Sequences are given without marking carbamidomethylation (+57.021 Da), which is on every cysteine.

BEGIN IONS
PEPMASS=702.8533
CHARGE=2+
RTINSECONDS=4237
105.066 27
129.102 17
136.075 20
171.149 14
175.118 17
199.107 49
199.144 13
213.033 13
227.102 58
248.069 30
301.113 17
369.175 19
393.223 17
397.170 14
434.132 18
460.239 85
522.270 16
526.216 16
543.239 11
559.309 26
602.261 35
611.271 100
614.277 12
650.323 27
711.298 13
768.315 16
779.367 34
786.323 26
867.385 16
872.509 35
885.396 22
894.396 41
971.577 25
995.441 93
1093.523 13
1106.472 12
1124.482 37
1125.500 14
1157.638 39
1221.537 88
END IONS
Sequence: SCGEVTLVVPTDK
Confidence in the match: 0.90
Close rivals: none
PTMs: only the fixed ones | Elemental formula: C59H101N15O22S | Theoretical neutral mass: 1403.6966 Da | Backbone bonds with an ion: 5 of 12 | Protein: NADH-quinone oxidoreductase subunit C (nuoC, A0A9E4P5Q4) | Neutral mass: 1403.692 Da
Interpreted peaks: 129.10 -> y1-18; 248.07 -> b2; 434.13 -> b4; 460.24 -> y4; 559.31 -> y5; 872.51 -> y8; 971.58 -> y9; 1157.64 -> y11

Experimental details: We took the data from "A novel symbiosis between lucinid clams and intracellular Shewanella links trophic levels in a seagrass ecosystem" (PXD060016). Proteins were subjected to digestion with trypsin. Instrument: Q Exactive HF, HCD.